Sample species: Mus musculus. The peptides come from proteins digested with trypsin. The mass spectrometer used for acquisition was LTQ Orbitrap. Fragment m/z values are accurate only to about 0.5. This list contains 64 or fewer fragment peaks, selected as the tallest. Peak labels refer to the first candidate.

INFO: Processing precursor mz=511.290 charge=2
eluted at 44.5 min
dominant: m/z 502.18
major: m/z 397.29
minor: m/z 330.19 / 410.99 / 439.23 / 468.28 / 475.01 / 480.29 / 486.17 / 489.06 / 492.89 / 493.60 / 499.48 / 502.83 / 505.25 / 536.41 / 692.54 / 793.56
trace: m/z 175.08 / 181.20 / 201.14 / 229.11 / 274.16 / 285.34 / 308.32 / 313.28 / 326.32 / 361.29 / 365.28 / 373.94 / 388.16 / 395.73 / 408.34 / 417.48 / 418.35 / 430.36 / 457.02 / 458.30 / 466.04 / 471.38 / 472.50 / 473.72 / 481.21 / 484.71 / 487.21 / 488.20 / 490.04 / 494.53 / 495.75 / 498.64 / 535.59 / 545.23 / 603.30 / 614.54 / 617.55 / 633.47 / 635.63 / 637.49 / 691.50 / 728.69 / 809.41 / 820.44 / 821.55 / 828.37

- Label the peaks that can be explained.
  502.18 precursor-H2O++, 397.29 y7++, 536.41 y4+, 692.54 y6+, 793.56 y7+, 468.28 b5-H2O+, 330.19 b3+, 408.34 y3+, 229.11 b2+, 635.63 y5+, 201.14 a2+

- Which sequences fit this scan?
  DLTGVQNLR(+6.02)
Confidence: 0.99

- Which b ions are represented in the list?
  b2 and b3.